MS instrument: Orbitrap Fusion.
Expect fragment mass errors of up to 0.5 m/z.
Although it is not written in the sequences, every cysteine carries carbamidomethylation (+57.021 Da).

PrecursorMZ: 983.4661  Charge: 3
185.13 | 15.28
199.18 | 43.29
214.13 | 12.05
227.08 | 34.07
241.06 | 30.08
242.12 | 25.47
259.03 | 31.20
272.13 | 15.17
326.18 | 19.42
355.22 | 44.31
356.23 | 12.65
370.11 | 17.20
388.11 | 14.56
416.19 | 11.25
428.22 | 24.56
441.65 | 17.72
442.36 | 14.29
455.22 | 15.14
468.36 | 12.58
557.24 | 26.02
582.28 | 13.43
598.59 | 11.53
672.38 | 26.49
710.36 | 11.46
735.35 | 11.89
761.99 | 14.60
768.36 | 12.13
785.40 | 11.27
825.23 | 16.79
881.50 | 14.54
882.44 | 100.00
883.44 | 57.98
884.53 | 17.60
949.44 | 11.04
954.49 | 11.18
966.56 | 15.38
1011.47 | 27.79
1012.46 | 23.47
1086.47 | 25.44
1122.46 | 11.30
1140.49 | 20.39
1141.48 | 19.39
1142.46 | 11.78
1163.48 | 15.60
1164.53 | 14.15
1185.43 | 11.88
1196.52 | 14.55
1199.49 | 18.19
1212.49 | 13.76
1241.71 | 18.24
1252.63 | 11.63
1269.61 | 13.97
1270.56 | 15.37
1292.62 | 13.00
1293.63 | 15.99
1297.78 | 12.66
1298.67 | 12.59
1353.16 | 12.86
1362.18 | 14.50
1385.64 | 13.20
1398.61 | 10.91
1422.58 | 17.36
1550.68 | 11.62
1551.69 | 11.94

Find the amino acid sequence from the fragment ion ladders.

With a charge of 3+, the precursor at m/z 983.4661 amounts to 2947.376 Da as a neutral molecule.

Here is the y series, read from the C-terminus and starting from water plus a proton (19.018):
y? 428.22: +409.20 = an unread stretch
y? 557.24: +129.02 = E
y? 672.38: +115.14 = D
y? 785.40: +113.02 = L/I
y? 882.44: +97.04 = P
y? 1011.47: +129.03 = E
y? 1140.49: +129.02 = E
y? 1269.61: +129.12 = E
y? 1398.61: +129.00 = E
Remainder from the last y ion to MH+: 1549.77 = an unread stretch

b-ion ladder, read starting at the N-terminus, from a single proton (1.007):
b2 227.08: +226.07 = possibly E + P, or L/I + L/I (order not shown)
b3 355.22: +128.14 = K/Q
b4 468.36: +113.14 = L/I
b? 1163.48: +695.12 = an unread stretch
b? 1292.62: +129.14 = E
b? 1550.68: +258.06 = maybe E + E

So far the sequence reads [gap 226.07](K/Q)L[gap 695.12]E[gap 258.06]EEEEPLDE[gap 409.20], with masses in place of the unread parts. Read L as L or I.

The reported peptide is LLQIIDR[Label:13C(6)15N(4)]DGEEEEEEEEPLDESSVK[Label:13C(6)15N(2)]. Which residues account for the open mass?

LL weighs 226.168, for the gap of 226.07.
IDR[Label:13C(6)15N(4)]DGE weighs 695.311, for the gap of 695.12.
EE weighs 258.085, for the gap of 258.06.
SSVK[Label:13C(6)15N(2)] weighs 409.242, for the gap of 409.20.
The whole peptide comes to 2947.379 Da, against 2947.376 measured.

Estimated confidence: firm
Labelled peaks: 428.22 y4; 557.24 y5 +E; 672.38 y6 +D; 785.40 y7 +L; 882.44 y8 +P; 441.65 y8++; 1011.47 y9 +E; 1140.49 y10 +E; 1269.61 y11 +E; 1398.61 y12 +E; 1297.78 y22++; 227.08 b2 +LL; 355.22 b3 +Q; 468.36 b4 +I; 1163.48 b10; 582.28 b10++; 1292.62 b11 +E; 1550.68 b13 +EE; 1196.52 b20++; 768.36 y7-NH3; 1122.46 y10-H2O; 199.18 a2; 356.23 b3 isotope; 883.44 y8 isotope; 1164.53 b10 isotope; 1551.69 b13 isotope